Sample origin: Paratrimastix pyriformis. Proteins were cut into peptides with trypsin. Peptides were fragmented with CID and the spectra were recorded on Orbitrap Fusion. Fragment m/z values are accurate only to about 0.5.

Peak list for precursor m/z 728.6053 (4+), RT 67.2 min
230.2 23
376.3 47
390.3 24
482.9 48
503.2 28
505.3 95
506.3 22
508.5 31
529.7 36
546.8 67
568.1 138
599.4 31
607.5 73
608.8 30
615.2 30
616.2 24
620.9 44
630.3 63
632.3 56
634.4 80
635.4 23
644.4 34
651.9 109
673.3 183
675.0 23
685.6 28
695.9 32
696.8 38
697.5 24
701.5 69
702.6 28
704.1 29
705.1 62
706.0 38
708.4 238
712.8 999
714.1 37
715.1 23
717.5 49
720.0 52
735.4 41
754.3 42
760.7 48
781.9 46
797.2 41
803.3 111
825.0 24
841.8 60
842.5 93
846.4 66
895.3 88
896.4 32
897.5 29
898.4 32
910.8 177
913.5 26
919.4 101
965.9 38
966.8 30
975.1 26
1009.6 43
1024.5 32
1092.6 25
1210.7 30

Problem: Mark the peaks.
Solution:
m/z 376.3: y1
m/z 503.2: b2
m/z 505.3: y2
m/z 506.3: y2 isotope
m/z 568.1: b10 3+
m/z 632.3: b3
m/z 634.4: y3
m/z 635.4: y3 isotope
m/z 673.3: b12 3+
m/z 717.5: y4-H2O
m/z 735.4: y4
m/z 803.3: b15 3+
m/z 895.3: y5
m/z 896.4: y5 isotope
m/z 910.8: y10 2+
m/z 1024.5: y6
m/z 1092.6: b7
m/z 1210.7: y7

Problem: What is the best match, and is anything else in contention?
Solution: [+229.1629]-C[+57.0215]LEM[+15.9949]NAQHK[+229.1629]DWEC[+57.0215]TEEK[+229.1629]
Certainty: firm, 99%

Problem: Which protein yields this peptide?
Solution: ornithine carbamoyltransferase (PAPYR_676, M4QW99), residues 314 to 330.

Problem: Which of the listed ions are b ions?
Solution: b2, b3, b7, b10, b12 and b15.

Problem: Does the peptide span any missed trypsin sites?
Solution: The count is 1, after K9.

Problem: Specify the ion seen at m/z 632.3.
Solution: The peak at m/z 632.3 is assigned to b3, which represents the first 3 residues (CLE), charge 1+.